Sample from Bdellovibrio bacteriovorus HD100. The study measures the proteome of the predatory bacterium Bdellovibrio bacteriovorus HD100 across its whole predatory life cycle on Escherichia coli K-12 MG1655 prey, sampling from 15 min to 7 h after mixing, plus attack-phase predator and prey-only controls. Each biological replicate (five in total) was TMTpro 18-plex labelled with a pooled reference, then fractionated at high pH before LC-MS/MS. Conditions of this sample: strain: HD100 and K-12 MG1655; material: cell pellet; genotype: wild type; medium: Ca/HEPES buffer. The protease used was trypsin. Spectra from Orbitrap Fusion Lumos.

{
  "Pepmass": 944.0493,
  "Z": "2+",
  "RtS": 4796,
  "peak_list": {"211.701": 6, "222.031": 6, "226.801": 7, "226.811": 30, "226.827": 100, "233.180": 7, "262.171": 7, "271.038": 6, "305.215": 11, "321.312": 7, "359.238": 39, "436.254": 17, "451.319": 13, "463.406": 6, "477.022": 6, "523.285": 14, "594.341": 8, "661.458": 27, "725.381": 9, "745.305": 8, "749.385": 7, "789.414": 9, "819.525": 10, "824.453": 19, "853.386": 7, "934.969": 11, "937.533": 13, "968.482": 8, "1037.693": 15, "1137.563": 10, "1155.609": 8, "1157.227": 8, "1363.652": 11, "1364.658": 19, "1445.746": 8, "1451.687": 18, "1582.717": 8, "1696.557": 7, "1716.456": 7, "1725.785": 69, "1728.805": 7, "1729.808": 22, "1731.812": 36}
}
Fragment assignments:
| m/z | ion |
|---|---|
| 451.32 | y1 |
| 661.46 | y3 |
| 819.53 | y5 |
| 594.34 | b3 |
| 725.38 | b4 |
| 824.45 | b5 |
| 937.53 | b6 |
| 1155.61 | b8 |
| 305.22 | cleaved tag |
Plausible peptides:
1. (+304.21)-STTMVLMSAPLK(+304.21) [99%]
Formula: C71[13C]14H149N15[15N]4O23S2
Calculated mass: 1886.0866 Da
Matched intensity: 17%
From protein: D-alanyl-D-alanine carboxypeptidase (Bd3459, Q6MHT0)
Species: Bdellovibrio bacteriovorus
Observed mass: 1886.084 Da